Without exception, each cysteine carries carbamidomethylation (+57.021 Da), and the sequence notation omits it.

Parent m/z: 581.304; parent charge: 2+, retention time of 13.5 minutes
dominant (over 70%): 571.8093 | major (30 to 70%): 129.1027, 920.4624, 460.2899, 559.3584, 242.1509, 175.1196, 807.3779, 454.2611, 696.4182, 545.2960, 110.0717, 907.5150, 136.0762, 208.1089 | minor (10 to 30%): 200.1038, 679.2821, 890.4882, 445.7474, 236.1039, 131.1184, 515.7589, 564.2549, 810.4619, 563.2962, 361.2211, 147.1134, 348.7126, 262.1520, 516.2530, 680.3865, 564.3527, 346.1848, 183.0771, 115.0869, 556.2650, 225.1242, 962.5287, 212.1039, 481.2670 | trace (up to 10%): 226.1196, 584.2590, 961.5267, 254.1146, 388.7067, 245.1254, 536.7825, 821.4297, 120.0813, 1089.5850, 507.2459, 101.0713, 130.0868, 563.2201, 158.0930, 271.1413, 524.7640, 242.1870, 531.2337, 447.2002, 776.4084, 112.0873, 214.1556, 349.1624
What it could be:
1. IQLKDW(diox)NGR, 90%
Monoisotopic mass: 1160.5938 Da; From protein: Fibrinogen gamma chain (Fgg, Q8VCM7); Measured neutral mass: 1160.593 Da
Ion assignments:
| m/z | ion |
|---|---|
| 920.4624 | y7 |
| 242.1509 | b2 |
| 175.1196 | y1 |
| 807.3779 | y6 |
| 679.2821 | y5 |
| 515.7589 | y8-H2O++ |
| 564.2549 | y4 |
| 516.2530 | y8-NH3++ |
| 346.1848 | y3 |
| 225.1242 | b2-NH3 |
| 101.0713 | Imm-Q |
| 158.0930 | y1-NH3 |
| 524.7640 | y8++ |
| 112.0873 | Imm-R-NH3 |
| 214.1556 | a2 |

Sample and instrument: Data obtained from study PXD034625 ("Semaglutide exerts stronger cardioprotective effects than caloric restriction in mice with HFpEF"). The sample was prepared from Mus musculus. Recorded for this sample: material: blood plasma. Digestion enzyme: trypsin. Fragmentation type: HCD.